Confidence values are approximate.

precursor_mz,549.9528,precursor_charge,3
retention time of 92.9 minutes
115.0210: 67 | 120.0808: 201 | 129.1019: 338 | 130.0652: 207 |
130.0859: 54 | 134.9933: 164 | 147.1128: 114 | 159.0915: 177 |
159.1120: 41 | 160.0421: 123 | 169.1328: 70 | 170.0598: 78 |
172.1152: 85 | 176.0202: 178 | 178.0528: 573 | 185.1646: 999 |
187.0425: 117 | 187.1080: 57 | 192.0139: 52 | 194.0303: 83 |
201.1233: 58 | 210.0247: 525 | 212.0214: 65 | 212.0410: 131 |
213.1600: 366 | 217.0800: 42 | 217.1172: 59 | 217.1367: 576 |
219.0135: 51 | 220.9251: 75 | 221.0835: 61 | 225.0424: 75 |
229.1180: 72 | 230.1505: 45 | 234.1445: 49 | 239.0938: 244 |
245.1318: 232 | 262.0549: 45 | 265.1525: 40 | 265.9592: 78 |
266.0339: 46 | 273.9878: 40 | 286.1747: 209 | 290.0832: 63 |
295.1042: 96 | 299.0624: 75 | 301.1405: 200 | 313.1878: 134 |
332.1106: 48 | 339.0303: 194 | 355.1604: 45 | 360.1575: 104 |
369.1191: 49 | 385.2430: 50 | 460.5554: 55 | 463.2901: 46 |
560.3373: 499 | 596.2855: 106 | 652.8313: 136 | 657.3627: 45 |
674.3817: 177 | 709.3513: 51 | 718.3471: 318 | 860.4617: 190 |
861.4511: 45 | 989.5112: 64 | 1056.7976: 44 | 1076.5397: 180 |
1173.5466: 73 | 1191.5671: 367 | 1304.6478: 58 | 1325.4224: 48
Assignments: 147.1128 [y1 +K] | 463.2901 [y4 +SKT] | 560.3373 [y5 +P] | 674.3817 [y6 +N] | 860.4617 [y7 +W] | 989.5112 [y8 +E] | 1076.5397 [y9 +S] | 1191.5671 [y10 +D] | 596.2855 [y10^2] | 1304.6478 [y11 +L] | 652.8313 [y11^2] | 718.3471 [y12^2 +M] | 213.1600 [b2 +VI] | 129.1019 [y1-18] | 130.0859 [y1-17] | 230.1505 [y2-18] | 657.3627 [y6-17] | 1173.5466 [y10-18] | 709.3513 [y12-18^2] | 185.1646 [a2] | 313.1878 [internal-PSK] | 332.1106 [internal-DSE] | 360.1575 [internal-MLD] | 159.0915 [imm(W)]
Best hit: VIMLDSEWNPSKTK
Conf.: 99%
Modifications: none | Error: +1.7 ppm | Bond coverage: 10 of 13 | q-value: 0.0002 | Precursor neutral mass: 1646.837 Da | Residues the ladder does not order: V1-I2, S11-T13

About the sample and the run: Species sampled: Arabidopsis thaliana. Sample conditions: material: flowers, immunoprecipitated. Digestion enzyme: trypsin. Data were collected on Q Exactive.